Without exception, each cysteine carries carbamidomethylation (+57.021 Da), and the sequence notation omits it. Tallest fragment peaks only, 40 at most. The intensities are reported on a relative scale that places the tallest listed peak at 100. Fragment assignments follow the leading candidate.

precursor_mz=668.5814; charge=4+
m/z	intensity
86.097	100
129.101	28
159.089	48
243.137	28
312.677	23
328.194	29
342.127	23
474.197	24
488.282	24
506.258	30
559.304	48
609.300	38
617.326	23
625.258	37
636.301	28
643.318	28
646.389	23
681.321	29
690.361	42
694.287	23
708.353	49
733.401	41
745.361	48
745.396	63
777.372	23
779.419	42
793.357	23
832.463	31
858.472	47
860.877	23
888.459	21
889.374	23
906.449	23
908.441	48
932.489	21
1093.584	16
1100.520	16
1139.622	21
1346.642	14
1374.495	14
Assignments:
559.30  y4
745.36  y5
858.47  y6
1139.62  y9
609.30  b5
779.42  b7
908.44  b8
1346.64  b12
690.36  b6-H2O
86.10  immonium L/I
Leading candidate: LTEHQVAEPPEDWPALIWQQQR
Match confidence: fairly confident
Modifications: none
Molecular formula: C121H179N33O36
Calculated monoisotopic mass: 2670.3190 Da
Mass error: -8.4 ppm
Share of listed intensity explained: 35%
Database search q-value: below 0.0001
Residues the ladder does not order: L1-Q5, V6-A7, P9-D12, P14-L16, Q19-R22

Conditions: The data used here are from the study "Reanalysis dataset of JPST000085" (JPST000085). The sample derives from Homo sapiens. Sample details: strain: 585A1 induced pluripotent stem cell line; material: cells. Enzymatic digestion was performed using trypsin. Source instrument: TripleTOF 5600.